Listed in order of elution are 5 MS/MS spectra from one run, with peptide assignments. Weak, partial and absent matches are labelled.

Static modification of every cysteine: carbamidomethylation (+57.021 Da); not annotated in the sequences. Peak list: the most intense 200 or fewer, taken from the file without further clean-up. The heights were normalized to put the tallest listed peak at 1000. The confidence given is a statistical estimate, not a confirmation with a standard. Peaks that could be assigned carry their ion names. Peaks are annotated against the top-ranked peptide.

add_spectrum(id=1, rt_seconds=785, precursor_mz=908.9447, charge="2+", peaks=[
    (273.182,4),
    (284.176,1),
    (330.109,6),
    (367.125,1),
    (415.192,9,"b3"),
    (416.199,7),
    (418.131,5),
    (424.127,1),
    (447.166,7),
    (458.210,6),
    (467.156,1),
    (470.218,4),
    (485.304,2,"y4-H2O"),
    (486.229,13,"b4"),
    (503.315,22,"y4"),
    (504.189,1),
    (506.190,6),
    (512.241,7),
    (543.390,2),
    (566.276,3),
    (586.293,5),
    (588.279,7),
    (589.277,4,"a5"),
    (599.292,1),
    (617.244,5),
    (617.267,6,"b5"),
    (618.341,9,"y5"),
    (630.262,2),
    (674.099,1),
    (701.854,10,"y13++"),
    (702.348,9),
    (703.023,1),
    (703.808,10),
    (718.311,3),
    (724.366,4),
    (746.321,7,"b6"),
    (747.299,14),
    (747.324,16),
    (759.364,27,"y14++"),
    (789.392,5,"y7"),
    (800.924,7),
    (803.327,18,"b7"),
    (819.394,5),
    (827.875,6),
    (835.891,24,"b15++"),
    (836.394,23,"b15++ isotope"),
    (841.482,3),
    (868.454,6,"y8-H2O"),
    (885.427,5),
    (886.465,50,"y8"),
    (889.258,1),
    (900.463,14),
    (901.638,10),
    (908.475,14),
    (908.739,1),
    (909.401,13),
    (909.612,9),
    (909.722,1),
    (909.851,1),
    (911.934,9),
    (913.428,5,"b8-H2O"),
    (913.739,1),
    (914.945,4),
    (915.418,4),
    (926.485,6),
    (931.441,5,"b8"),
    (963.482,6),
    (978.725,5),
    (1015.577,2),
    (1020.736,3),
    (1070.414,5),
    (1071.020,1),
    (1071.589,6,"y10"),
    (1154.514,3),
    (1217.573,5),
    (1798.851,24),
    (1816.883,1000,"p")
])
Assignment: WLDAMEGKPGNDDLKK
Conf.: high
Close rivals: none
Modifications: none | Error: -4.2 ppm | Cleavages seen: 11 of 15 | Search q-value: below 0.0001 | Residues the ladder does not order: W1-L2, G10-N11, D13-K15

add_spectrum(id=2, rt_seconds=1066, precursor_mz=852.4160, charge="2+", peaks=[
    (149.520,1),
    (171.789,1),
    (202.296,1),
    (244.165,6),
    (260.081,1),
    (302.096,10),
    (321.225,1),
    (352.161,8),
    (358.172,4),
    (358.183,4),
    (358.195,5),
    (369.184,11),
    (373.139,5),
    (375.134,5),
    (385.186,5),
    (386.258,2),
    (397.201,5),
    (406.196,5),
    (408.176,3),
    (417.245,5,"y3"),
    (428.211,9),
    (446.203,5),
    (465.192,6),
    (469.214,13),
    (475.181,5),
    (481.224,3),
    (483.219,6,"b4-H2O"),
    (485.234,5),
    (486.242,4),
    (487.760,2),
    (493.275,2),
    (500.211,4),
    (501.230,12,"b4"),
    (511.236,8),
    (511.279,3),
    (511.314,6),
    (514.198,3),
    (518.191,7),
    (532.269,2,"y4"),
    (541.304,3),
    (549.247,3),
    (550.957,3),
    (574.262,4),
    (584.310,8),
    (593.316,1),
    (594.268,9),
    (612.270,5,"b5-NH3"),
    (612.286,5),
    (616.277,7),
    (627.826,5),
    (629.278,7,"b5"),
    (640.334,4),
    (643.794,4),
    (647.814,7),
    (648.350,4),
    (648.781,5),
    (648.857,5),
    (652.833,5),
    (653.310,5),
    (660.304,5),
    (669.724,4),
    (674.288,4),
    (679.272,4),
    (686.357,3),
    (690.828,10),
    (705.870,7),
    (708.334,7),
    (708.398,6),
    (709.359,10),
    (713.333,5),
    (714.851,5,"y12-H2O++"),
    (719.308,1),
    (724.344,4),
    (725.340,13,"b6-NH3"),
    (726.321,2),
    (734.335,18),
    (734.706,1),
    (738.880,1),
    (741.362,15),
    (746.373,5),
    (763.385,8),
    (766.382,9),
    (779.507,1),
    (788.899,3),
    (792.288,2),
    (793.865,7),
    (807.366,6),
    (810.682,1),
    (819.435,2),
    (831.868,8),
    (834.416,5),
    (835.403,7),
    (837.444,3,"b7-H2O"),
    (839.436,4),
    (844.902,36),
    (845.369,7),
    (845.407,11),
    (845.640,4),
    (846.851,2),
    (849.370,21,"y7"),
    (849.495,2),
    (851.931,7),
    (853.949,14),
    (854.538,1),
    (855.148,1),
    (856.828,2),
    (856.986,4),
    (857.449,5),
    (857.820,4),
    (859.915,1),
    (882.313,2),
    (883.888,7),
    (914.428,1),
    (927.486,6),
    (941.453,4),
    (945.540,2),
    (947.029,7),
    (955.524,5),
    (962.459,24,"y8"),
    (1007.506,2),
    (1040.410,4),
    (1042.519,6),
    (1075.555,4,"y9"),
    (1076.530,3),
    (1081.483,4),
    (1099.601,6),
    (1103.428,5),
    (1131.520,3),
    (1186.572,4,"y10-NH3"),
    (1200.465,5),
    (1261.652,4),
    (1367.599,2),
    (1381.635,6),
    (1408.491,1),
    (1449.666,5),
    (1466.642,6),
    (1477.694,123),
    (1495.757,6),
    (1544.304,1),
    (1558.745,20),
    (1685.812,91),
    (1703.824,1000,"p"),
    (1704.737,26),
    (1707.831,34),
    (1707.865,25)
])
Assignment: EKQDQLLDAMDLER
Conf.: low
Close rivals: none

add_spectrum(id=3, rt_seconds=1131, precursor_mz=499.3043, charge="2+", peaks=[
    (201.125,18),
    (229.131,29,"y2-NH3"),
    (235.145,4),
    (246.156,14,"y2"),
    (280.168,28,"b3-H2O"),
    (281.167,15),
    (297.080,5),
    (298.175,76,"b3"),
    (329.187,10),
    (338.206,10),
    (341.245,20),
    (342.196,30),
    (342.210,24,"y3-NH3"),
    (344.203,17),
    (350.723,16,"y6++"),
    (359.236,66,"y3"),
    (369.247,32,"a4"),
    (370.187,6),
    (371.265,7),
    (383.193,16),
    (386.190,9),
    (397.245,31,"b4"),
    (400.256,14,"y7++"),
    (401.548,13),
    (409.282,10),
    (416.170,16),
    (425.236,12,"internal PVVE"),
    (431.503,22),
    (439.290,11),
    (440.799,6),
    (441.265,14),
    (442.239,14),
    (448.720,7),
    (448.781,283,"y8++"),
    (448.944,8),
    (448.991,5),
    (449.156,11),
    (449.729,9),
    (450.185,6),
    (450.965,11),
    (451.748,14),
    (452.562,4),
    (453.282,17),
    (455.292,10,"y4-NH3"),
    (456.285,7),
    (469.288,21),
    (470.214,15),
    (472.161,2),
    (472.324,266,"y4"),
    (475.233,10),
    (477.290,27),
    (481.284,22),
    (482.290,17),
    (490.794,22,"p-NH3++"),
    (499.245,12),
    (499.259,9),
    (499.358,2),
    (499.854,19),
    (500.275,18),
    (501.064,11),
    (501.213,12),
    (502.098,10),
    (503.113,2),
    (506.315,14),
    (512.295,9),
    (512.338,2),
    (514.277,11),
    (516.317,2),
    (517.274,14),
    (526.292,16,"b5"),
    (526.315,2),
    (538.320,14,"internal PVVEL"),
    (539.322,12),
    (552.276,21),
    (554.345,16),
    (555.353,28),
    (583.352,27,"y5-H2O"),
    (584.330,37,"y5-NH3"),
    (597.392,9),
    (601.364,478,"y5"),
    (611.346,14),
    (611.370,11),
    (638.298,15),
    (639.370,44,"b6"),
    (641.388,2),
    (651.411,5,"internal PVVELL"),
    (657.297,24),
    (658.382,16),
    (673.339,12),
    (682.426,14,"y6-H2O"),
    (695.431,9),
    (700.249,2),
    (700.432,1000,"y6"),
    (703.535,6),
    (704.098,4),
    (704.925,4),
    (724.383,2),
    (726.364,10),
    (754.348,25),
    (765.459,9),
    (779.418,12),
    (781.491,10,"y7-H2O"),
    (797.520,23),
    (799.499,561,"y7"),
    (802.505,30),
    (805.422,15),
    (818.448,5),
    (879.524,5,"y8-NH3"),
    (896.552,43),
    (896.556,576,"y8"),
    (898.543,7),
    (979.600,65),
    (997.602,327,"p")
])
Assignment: TPVVELLAR
Conf.: very high
Close rivals: none
Modifications: none | Error: -2.7 ppm | Cleavages seen: 7 of 8 | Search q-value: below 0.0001 | Residues the ladder does not order: A8-R9

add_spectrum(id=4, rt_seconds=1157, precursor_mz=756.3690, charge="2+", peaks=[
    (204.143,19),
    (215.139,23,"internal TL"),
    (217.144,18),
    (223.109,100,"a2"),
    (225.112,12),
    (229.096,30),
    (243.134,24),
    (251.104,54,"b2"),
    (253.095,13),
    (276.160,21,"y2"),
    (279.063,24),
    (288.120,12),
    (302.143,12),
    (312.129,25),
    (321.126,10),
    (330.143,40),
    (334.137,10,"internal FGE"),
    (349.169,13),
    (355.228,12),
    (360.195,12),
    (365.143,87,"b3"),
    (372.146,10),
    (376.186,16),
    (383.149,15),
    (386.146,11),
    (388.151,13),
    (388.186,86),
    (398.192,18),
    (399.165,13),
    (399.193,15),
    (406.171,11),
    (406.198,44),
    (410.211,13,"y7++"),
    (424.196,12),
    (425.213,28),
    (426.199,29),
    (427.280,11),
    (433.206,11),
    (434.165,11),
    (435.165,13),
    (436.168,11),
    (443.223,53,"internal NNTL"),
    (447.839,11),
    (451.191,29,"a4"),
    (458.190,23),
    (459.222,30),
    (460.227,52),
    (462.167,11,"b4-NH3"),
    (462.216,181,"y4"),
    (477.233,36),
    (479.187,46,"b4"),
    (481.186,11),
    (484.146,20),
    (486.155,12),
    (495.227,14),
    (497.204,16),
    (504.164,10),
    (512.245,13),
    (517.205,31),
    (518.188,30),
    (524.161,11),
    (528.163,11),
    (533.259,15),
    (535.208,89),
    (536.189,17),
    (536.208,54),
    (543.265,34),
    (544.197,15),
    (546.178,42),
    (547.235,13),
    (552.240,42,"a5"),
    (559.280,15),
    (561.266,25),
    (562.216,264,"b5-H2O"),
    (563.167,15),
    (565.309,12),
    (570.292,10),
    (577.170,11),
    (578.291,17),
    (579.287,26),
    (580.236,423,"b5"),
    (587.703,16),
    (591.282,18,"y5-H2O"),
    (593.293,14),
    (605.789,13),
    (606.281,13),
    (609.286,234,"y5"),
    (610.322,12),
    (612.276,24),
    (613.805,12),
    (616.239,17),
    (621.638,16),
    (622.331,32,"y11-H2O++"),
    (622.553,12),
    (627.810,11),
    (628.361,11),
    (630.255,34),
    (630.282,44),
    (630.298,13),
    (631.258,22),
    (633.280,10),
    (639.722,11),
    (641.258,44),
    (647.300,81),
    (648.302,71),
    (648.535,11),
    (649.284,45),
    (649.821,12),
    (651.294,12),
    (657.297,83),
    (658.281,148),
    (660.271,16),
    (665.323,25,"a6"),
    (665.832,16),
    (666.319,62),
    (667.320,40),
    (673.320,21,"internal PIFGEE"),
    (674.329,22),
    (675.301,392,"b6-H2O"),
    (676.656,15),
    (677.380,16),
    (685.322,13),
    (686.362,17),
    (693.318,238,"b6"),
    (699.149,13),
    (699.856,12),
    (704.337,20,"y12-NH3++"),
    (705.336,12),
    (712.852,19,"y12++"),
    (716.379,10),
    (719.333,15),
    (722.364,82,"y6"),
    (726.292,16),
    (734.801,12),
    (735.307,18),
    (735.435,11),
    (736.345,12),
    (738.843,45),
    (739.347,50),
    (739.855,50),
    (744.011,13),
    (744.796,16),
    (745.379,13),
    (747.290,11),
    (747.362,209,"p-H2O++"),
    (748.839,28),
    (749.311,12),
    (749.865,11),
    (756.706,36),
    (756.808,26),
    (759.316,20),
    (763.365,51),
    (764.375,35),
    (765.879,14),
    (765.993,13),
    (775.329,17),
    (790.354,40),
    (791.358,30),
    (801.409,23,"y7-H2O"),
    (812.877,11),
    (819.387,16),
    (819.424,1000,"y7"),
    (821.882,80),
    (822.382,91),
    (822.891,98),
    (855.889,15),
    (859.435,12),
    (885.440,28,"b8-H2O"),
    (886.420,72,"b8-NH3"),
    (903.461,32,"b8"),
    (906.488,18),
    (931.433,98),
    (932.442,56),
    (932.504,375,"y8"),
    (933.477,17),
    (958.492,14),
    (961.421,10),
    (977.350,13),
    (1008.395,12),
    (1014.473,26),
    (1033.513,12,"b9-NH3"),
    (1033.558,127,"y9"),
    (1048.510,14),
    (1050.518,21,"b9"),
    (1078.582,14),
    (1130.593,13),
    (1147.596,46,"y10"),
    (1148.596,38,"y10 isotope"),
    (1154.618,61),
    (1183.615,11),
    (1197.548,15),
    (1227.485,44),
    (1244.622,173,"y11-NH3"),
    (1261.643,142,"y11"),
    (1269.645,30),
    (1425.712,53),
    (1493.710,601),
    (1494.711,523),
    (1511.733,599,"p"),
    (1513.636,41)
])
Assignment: SYNNTLPIFGEEK
Conf.: very high
Close rivals: none
Modifications: none | Error: -4.6 ppm | Cleavages seen: 10 of 12 | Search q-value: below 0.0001 | Residues the ladder does not order: G10-E11, E12-K13

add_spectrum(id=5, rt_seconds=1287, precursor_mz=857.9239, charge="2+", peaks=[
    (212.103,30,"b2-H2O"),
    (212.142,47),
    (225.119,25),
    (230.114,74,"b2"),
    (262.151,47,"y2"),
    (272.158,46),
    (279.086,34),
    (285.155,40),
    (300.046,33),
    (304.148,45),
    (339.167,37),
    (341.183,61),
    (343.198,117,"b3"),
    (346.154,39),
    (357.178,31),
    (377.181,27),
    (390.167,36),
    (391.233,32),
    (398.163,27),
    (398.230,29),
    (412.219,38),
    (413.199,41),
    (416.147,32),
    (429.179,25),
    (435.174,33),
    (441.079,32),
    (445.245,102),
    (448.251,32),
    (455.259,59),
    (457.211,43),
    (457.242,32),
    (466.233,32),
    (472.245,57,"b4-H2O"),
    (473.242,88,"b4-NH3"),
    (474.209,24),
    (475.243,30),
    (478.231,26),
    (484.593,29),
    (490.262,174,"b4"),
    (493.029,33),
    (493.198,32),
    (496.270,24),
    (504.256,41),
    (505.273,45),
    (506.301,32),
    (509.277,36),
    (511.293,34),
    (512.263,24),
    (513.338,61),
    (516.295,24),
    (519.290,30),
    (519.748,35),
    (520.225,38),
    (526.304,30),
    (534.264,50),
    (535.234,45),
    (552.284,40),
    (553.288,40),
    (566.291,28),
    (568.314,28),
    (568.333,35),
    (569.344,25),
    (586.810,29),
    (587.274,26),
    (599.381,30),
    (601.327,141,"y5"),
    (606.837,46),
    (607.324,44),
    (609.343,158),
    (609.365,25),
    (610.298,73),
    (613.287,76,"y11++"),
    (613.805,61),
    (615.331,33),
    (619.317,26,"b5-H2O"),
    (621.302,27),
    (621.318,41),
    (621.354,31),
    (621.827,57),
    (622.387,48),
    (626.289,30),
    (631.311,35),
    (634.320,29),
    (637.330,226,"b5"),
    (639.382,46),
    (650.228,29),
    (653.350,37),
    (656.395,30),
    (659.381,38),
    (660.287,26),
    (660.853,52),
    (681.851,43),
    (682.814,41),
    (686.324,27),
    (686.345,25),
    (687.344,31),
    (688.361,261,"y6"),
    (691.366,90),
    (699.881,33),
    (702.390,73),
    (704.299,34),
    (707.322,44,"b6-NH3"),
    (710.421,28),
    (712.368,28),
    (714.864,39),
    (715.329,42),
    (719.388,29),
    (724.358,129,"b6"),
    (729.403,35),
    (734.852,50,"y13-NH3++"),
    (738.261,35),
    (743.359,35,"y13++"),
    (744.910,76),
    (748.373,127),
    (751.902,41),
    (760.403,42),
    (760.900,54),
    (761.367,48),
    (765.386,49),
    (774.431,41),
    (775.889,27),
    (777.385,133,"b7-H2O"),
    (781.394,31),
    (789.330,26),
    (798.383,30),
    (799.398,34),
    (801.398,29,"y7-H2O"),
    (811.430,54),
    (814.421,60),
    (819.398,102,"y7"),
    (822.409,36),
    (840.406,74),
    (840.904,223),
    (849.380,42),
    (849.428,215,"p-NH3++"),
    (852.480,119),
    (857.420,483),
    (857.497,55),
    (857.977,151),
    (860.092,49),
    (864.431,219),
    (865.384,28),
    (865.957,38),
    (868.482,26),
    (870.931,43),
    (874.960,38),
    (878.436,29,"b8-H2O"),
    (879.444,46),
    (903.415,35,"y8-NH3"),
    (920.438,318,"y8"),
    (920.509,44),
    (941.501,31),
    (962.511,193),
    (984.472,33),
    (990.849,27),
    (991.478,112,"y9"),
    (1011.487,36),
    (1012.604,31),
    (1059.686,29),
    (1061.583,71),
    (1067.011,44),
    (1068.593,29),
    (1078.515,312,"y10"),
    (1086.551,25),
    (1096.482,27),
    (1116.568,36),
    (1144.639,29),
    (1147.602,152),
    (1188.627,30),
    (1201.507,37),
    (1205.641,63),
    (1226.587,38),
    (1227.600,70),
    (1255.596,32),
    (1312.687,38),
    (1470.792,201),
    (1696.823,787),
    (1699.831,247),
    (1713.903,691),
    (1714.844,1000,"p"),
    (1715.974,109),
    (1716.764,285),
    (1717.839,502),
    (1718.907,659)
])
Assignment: QTLFFSATMSPEISR
Conf.: very high
Close rivals: none
Modifications: none | Error: -3.7 ppm | Cleavages seen: 10 of 14 | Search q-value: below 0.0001 | Residues the ladder does not order: Q1-T2, P11-I13, S14-R15

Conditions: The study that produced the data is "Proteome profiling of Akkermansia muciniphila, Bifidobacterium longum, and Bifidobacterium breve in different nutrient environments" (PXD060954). The material is from Akkermansia muciniphila ATCC BAA-835. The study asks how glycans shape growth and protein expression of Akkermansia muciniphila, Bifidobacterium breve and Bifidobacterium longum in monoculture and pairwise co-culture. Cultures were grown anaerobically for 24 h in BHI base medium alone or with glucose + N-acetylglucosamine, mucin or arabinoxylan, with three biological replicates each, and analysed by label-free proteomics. Digestion: trypsin. Data acquired on timsTOF Pro.